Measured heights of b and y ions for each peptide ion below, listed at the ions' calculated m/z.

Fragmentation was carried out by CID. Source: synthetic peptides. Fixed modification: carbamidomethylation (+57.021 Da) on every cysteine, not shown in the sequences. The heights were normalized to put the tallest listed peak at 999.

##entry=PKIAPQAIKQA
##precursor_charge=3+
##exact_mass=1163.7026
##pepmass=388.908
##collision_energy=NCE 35
m/z	Abund	ion
218.114	125	y2
226.155	107	b2
230.150	89	y4^2
254.168	89	b5^2
265.668	107	y5^2
318.197	571	b6^2
329.698	54	y6^2
339.239	196	b3
346.208	375	y3
353.716	553	b7^2
378.224	535	y7^2
410.276	268	b4
413.743	18	y8^2
459.293	500	y4
470.285	89	y9^2
474.305	232	b9^2
530.330	999	y5
534.332	125	y10^2
538.335	268	b10^2
635.388	71	b6
658.388	36	y6
706.425	71	b7
819.509	54	b8

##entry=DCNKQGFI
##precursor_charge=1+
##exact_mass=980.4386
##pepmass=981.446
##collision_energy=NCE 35
m/z	Abund	ion
276.065	20	b2
390.108	80	b3
464.250	30	y4
518.203	180	b4
592.345	160	y5
646.261	749	b5
703.283	180	b6
706.388	150	y6
850.351	999	b7
866.419	609	y7

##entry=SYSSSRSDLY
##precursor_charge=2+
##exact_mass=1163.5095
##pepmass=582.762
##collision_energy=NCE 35
m/z	Abund	ion
182.081	250	y1
251.103	320	b2
295.165	130	y2
338.135	90	b3
370.682	10	y6^2
410.192	30	y3
425.167	10	b4
435.683	30	b8^2
457.714	140	y8^2
492.225	450	b9^2
497.224	60	y4
512.199	20	b5
539.246	50	y9^2
653.325	60	y5
668.300	150	b6
740.357	110	y6
755.332	60	b7
827.389	210	y7
870.359	240	b8
914.421	999	y8
983.443	999	b9

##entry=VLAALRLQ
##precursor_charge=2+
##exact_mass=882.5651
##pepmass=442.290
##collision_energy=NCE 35
m/z	Abund	ion
147.076	30	y1
213.160	430	b2
260.160	80	y2
284.197	160	b3
300.695	20	y5^2
312.713	20	b6^2
336.214	60	y6^2
355.234	170	b4
369.255	20	b7^2
392.756	60	y7^2
416.262	140	y3
468.318	80	b5
529.346	240	y4
600.383	190	y5
624.419	160	b6
671.420	999	y6
737.503	80	b7
784.504	30	y7

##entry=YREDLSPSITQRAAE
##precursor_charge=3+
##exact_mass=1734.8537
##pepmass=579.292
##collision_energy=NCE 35
m/z	Abund	ion
219.098	50	y2
287.651	10	y5^2
290.135	10	y3
338.175	70	y6^2
382.682	40	b6^2
394.717	30	y7^2
431.209	30	b7^2
446.236	80	y4
449.214	20	b3
474.725	50	b8^2
486.759	300	y9^2
530.275	220	y10^2
531.267	170	b9^2
564.241	110	b4
574.294	30	y5
645.820	100	b11^2
675.342	280	y6
677.325	50	b5
723.870	160	b12^2
759.389	490	b13^2
764.357	220	b6
786.902	30	y14^2
788.426	30	y7
794.908	999	b14^2
875.458	10	y8
948.442	30	b8
972.511	20	y9
1061.526	30	b9

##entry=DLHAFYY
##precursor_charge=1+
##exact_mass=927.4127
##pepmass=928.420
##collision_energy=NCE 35
m/z	Abund	ion
345.145	20	y2
366.177	180	b3
437.214	320	b4
584.283	669	b5
700.309	150	y5
747.346	999	b6
813.393	80	y6

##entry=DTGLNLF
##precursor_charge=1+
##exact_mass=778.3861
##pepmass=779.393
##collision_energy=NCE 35
m/z	Abund	ion
274.103	10	b3
387.187	30	b4
393.213	40	y3
501.230	120	b5
563.319	40	y5
614.314	999	b6

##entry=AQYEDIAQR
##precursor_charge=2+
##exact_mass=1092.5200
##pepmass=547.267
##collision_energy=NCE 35
m/z	Abund	ion
175.119	30	y1
200.103	220	b2
303.178	60	y2
363.166	80	b3
374.215	180	y3
447.719	60	y7^2
487.299	60	y4
492.209	60	b4
511.749	30	y8^2
602.326	150	y5
607.236	40	b5
720.320	90	b6
731.368	250	y6
791.357	50	b7
894.432	999	y7
919.416	50	b8

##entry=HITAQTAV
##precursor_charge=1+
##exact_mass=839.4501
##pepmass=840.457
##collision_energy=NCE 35
m/z	Abund	ion
251.150	80	b2
290.171	100	y3
352.198	70	b3
418.230	20	y4
423.235	120	b4
551.294	400	b5
590.314	90	y6
652.341	410	b6
703.398	20	y7
723.378	999	b7

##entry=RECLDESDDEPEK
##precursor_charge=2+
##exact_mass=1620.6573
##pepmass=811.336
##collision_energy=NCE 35
m/z	Abund	ion
276.155	20	y2
286.151	20	b2
373.208	390	y3
446.182	10	b3
502.251	260	y4
503.201	50	b8^2
559.266	40	b4
560.714	20	b9^2
617.278	300	y5
674.293	490	b5
732.305	20	y6
733.285	20	y12^2
803.335	170	b6
819.337	40	y7
890.367	40	b7
948.379	250	y8
1005.394	509	b8
1063.406	30	y9
1120.421	999	b9
1249.464	759	b10
1336.521	20	y11
1465.563	20	y12
1475.559	110	b12